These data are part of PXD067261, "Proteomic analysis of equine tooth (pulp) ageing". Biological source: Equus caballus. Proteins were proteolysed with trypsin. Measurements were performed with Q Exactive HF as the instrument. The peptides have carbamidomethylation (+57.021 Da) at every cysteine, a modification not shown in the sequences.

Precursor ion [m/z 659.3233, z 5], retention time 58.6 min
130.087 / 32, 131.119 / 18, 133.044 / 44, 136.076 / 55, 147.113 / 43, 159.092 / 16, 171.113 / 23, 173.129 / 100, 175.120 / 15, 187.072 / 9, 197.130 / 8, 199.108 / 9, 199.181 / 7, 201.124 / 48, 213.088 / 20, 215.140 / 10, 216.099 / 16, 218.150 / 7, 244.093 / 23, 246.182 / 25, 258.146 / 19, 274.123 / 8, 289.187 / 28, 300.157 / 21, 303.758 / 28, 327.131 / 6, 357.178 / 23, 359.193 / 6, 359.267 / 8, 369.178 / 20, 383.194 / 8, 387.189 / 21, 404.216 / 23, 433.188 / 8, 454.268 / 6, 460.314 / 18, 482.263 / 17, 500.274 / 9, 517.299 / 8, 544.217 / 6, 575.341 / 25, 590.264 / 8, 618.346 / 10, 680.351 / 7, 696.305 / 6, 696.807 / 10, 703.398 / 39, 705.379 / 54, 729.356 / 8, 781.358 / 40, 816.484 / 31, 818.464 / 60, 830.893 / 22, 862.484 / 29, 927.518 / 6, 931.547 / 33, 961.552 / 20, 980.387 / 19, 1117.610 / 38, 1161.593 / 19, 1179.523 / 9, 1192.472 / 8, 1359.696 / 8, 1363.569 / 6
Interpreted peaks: 147.113 = y1 | 246.182 = y2 | 359.267 = y3 | 460.314 = y4 | 575.341 = y5 | 703.398 = y6 | 816.484 = y7 | 1161.593 = y10 | 1359.696 = y12 | 680.351 = y12^2 | 1179.523 = b12 | 590.264 = b12^2 | 696.305 = b14^2 | 781.358 = b16^2 | 830.893 = b17^2 | 130.087 = y1-NH3 | 927.518 = y8-NH3 | 244.093 = int(DAG) | 357.178 = int(LQD) | 383.194 = int(PDLG) | 482.263 = int(PDLGV) | 544.217 = int(PTGCQ) | 133.044 = imm. C(cam) | 696.807 = b14^2 13C
Rank 1: KAPDAGGCVHADPDLGVLCPTGCQLQDTLVK
Probability: 90%
PTMs: only the fixed ones; Error: +3.5 ppm; Bond coverage: 13 of 30; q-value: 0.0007; Neutral mass: 3291.580 Da; Residues the ladder does not order: K1-D12, P13-D14, L15-G16, L18-C19, P20-T21, G22-Q24